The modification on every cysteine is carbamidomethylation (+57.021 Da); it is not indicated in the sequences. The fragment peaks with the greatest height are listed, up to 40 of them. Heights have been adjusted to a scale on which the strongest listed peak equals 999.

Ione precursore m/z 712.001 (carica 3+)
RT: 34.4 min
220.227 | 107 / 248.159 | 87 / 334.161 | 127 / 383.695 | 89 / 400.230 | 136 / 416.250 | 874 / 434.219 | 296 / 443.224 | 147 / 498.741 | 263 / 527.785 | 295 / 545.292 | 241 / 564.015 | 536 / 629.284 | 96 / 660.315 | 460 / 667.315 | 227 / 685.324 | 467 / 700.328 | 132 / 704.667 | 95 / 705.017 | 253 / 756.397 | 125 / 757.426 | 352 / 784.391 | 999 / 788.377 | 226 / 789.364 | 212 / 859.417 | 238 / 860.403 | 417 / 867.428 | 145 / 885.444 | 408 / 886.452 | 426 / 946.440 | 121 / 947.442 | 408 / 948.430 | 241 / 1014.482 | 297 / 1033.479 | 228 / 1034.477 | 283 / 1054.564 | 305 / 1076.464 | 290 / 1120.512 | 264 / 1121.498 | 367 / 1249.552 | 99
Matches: {"RNPETSVTQ(+0.98)SSSAQDEPATK": "98%"}
Formula: C85H140N26O38
Calculated monoisotopic mass: 2132.9822 Da
Intensity explained: 64%
Protein match: Pre-mRNA-splicing factor CWC22 homolog (CWC22, Q9HCG8)
Observed mass: 2132.981 Da
Residues the ladder does not order: R1-S6, P17-A18, T19-K20
Peak assignments: 248.159 is y2; 416.250 is y4; 545.292 is y5; 660.315 is y6; 788.377 is y7; 859.417 is y8; 946.440 is y9; 1033.479 is y10; 1120.512 is y11; 1249.552 is y12; 685.324 is b6; 784.391 is b7; 885.444 is b8; 443.224 is b8++; 1014.482 is b9; 667.315 is b6-H2O; 334.161 is b6-H2O++; 383.695 is b7-H2O++; 867.428 is b8-H2O; 434.219 is b8-H2O++; 498.741 is b9-H2O++; 629.284 is b12-H2O++; 756.397 is a7; 886.452 is b8 isotope; 1034.477 is y10 isotope

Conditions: The sample was prepared from Homo sapiens. Experimental condition: strain: NB4; material: cells; medium: RPMI-1640; method: label-free nanoLC-MS/MS, Q Exactive, Top10 HCD. Digestion of the proteins employed trypsin. For these spectra the fragmentation method was HCD.